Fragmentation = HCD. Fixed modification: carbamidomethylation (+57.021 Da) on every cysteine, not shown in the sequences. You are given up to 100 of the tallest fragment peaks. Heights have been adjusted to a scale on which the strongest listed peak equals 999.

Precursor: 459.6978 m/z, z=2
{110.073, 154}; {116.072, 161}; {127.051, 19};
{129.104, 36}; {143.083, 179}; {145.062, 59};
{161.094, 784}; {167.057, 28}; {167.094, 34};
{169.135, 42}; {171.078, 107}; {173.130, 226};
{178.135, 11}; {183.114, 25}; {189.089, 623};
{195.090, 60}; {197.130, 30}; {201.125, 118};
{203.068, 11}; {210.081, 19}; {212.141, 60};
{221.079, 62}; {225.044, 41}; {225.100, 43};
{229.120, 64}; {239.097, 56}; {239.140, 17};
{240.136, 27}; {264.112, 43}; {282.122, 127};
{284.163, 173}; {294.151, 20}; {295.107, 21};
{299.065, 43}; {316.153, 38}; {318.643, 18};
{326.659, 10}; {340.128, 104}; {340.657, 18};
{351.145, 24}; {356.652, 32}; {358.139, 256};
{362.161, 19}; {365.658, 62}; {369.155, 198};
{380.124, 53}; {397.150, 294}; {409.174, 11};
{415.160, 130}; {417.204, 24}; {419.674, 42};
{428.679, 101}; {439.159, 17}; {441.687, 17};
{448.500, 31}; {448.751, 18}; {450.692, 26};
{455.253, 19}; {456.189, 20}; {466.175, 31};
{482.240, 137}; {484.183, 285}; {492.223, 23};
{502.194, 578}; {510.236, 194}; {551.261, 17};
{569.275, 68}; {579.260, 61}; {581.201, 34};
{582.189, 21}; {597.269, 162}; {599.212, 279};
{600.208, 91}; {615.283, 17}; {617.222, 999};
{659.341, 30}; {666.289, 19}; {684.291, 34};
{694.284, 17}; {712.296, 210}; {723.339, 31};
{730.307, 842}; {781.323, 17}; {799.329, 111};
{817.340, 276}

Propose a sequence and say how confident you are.
TSLDSGHSD
Confidence: confident, 99%

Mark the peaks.
617.222 is y6+, 730.307 is y7+, 161.094 is a2+, 189.089 is b2+, 502.194 is y5+, 397.150 is y4-H2O+, 484.183 is y5-H2O+, 599.212 is y6-H2O+, 817.340 is y8+, 358.139 is y3+, 173.130 is internal SL-CO, 712.296 is y7-H2O+, 369.155 is internal SGHS, 284.163 is b3-H2O+, 110.073 is imm H, 415.160 is y4+, 282.122 is internal SGH, 201.125 is internal SL, 799.329 is y8-H2O+, 171.078 is b2-H2O+, 340.128 is y3-H2O+, 229.120 is internal LD, 221.079 is y2+, 365.658 is y7++, 195.090 is internal GH, 145.062 is internal SG, 264.112 is internal SGH-H2O, 225.100 is internal HS, 316.153 is internal SLD, 167.094 is internal GH-CO, 356.652 is y7-H2O++, 450.692 is precursor-H2O++, 183.114 is internal SL-H2O, 417.204 is b4+, 127.051 is internal SG-H2O, 340.657 is b7-H2O++, 203.068 is y2-H2O+, 409.174 is y8++

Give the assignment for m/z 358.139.
That peak, m/z 358.139, is y3+: the last 3 residues (HSD), charge 1+.

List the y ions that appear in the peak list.
y2, y3, y4, y5, y6, y7 and y8.